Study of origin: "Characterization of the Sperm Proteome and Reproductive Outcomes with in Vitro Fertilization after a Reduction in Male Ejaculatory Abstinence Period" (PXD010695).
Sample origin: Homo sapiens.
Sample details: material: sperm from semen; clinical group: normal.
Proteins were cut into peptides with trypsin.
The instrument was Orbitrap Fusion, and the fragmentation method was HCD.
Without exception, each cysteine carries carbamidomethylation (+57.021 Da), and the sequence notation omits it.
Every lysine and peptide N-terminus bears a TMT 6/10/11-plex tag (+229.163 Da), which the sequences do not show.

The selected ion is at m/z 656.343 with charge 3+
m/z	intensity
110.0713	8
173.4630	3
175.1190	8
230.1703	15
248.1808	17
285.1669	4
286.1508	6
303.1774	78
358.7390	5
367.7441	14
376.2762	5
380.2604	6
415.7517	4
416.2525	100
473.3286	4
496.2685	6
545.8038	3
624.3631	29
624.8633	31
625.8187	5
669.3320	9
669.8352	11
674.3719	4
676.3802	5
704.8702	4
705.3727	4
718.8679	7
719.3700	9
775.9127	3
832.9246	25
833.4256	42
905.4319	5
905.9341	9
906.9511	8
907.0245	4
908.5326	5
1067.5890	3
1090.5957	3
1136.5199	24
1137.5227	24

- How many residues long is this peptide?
  A total of 12 residues.

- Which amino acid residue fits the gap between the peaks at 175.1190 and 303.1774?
  With a residue mass of 128.0586, glutamine (Q) matches the gap of 128.0584.

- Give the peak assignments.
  {"175.1190": "y1", "230.1703": "whole tag", "285.1669": "y2-H2O", "286.1508": "y2-NH3", "303.1774": "y2", "358.7390": "b2^2+", "416.2525": "b3^2+", "496.2685": "b4^2+", "545.8038": "b5^2+", "625.8187": "b6^2+", "669.3320": "b7^2+", "669.8352": "b7^2+ isotope", "718.8679": "b8^2+", "719.3700": "b8^2+ isotope", "832.9246": "b10^2+", "833.4256": "b10^2+ isotope", "1090.5957": "b5", "1136.5199": "y9", "1137.5227": "y9 isotope"}

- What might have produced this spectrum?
  KEN[Deamidated]CVCSVIDQR [99%]

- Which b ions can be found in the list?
  b2, b3, b4, b5, b6, b7, b8 and b10.

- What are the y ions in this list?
  y1, y2 and y9.

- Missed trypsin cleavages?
  1 found, after K1.

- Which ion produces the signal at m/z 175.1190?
  Peak m/z 175.1190 -> y1: the last residue (R), charge 1+.